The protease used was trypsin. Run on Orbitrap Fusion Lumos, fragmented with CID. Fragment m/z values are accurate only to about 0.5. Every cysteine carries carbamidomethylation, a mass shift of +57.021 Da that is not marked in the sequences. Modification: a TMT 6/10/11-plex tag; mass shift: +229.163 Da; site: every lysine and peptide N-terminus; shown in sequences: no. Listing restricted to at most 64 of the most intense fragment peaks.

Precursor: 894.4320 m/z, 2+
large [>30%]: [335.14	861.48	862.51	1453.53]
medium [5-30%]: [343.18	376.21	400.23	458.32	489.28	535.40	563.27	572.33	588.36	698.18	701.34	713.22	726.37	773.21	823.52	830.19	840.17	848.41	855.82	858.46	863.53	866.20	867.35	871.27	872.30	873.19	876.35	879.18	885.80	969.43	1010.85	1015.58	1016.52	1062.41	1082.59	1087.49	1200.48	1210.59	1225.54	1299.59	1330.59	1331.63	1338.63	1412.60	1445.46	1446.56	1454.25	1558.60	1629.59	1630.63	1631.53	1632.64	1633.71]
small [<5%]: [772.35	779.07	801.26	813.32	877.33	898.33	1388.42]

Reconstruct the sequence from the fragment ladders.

Precursor (2+) at m/z 894.4320: neutral mass 1786.849 Da.

Start at 19.018 (water plus a proton) and follow the y series from the C-terminus:
y2 335.14: +316.12 = a mass that would fit C(+57.02) + R
y 1062.41: +727.27 = a gap, not read here
y 1225.54: +163.13 = Y
y 1388.42: +162.88 = Y
y 1445.46: +57.04 = G
Interval from the last y ion to the full peptide (MH+): 342.40 = L/I with the terminal +229.16

In the b series, reading runs from the N-terminus and begins at a proton (1.007):
b1 343.18: +342.17 = L/I with the terminal +229.16
b2 400.23: +57.05 = G
b3 563.27: +163.04 = Y
b4 726.37: +163.10 = Y
b6 898.33: +171.96 = a mass that would fit A + T, or D + G
b7 969.43: +71.10 = A
b8 1082.59: +113.16 = L/I
b9 1210.59: +128.00 = Q
b10 1338.63: +128.04 = Q
b11 1453.53: +114.90 = D
Whole peptide (MH+, less water) minus the last b ion: 316.32 = a mass that would fit C(+57.02) + R

Result: LGYY[171.96]ALQQD[316.12], incomplete where a mass is shown. Read L as L or I.

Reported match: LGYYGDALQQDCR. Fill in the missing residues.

The gap of 171.96 is GD, calculated 172.048.
The gap of 316.12 is C(+57.02)R, calculated 316.132.
Whole peptide: calculated 1786.851 Da, measured 1786.849.

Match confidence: near certain
Fragment matches:
- y2+, 335.14
- y9+, 1062.41
- y10+, 1225.54
- y11+, 1388.42
- y12+, 1445.46
- b1+, 343.18
- b2+, 400.23
- b3+, 563.27
- b4+, 726.37
- b6+, 898.33
- b7+, 969.43
- b8+, 1082.59
- b9+, 1210.59
- b10+, 1338.63
- b11+, 1453.53
- y6-H2O+, 801.26
- y7-H2O+, 872.30
- a3+, 535.40
- y12+ iso1, 1446.56